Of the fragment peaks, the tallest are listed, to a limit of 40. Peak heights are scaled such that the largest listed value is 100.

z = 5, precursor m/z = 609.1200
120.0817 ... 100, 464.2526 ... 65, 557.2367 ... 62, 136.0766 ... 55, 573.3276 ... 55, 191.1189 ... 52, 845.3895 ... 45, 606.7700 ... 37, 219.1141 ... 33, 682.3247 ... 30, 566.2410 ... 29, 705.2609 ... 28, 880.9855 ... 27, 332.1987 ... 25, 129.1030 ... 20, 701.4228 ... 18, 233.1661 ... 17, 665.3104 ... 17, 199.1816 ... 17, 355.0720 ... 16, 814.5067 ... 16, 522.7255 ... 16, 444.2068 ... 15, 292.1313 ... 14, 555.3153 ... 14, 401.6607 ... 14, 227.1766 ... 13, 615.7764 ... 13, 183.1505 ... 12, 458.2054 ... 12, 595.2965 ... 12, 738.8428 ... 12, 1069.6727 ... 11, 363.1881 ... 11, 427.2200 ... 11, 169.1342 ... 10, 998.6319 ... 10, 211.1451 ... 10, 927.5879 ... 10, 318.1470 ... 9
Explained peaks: y3 +SEK 363.1881, y5 +PI 573.3276, y6 +K 701.4228, y7 +L 814.5067, y8 +L 927.5879, y9 +A 998.6319, y10 +A 1069.6727, y16++ 880.9855, b2 +AF 219.1141, b3 +L 332.1987, y1-H2O 129.1030, a2 191.1189, internal PI-CO 183.1505, internal LL-CO 199.1816, internal PI 211.1451, internal LL 227.1766, internal QY 292.1313, internal PISE 427.2200, immonium F 120.0817, immonium Y 136.0766
What it could be: {"AFLLMASQYQQPHENDVAALLKPISEK": 0.90}
Chemical formula: C137H217N35O41S
Calculated monoisotopic mass: 3040.5692 Da
Error: -1.8 ppm
Bonds covered: 10 of 26
Protein match: Adenylyl cyclase-associated protein 2 (CAP2, P40123)
Residues: 87-113
Neutral mass: 3040.564 Da

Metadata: Derived from Homo sapiens. Cleaved with trypsin. The technique used to fragment the peptides was HCD.